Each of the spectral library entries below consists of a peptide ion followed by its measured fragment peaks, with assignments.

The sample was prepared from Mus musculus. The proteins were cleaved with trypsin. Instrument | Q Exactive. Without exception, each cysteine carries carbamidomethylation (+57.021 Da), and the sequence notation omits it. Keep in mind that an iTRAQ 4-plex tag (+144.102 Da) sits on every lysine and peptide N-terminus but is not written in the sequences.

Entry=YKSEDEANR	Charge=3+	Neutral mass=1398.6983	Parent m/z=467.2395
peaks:
(110.071,29)
(112.087,14) "imm R-NH3"
(145.109,57) "cleaved tag"
(158.092,23) "y1-NH3+"
(163.118,24)
(175.119,77) "y1+"
(228.182,17)
(255.109,11)
(272.135,15) "y2-NH3+"
(273.168,9)
(290.689,9) "b2++"
(291.215,64)
(301.199,42)
(308.171,12) "b1+"
(320.207,22)
(345.705,9)
(360.199,32) "y3+"
(362.251,13)
(384.729,27)
(398.726,29) "b4++"
(402.247,13)
(445.783,13)
(456.239,100) "b5++"
(458.280,9)
(489.241,58) "y4+"
(506.763,10)
(520.760,24) "b6++"
(546.773,24) "y8++"
(556.279,10) "b7++"
(604.263,24) "y5+"
(628.305,56)
(767.371,31)
(771.449,14)
(772.443,10)
(788.478,13)
(790.448,13)
(820.344,32) "y7+"
(896.414,9)
(948.441,14)
(1111.498,40)
Confidence: almost certain, 99%

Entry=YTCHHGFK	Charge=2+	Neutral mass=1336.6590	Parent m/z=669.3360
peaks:
(110.071,18) "imm H"
(145.109,25) "cleaved tag"
(195.088,6) "internal HG"
(247.130,6) "internal HH-CO"
(275.125,8) "internal HH"
(280.178,8) "a1+"
(291.215,52) "y1+"
(298.097,5) "internal CH"
(308.173,17) "b1+"
(316.686,4) "y4++"
(324.146,5)
(399.144,6) "internal TCH"
(409.221,9) "b2+"
(434.216,5)
(438.284,36) "y2+"
(460.231,6)
(478.242,15)
(488.262,6)
(495.305,100) "y3+"
(525.225,6)
(541.257,14) "a3+"
(551.241,5) "b3-H2O+"
(569.252,20) "b3+"
(614.354,5) "y4-H2O+"
(615.301,9)
(632.364,70) "y4+"
(660.336,6) "parent-H2O++"
(671.273,6)
(678.316,27) "a4+"
(699.268,4)
(706.310,16) "b4+"
(734.388,8)
(769.424,16) "y5+"
(815.374,10) "a5+"
(843.371,6) "b5+"
(900.391,5) "b6+"
(929.455,7) "y6+"
(1030.502,12) "y7+"
(1175.555,6)
(1193.564,26)
Confidence: almost certain, 99%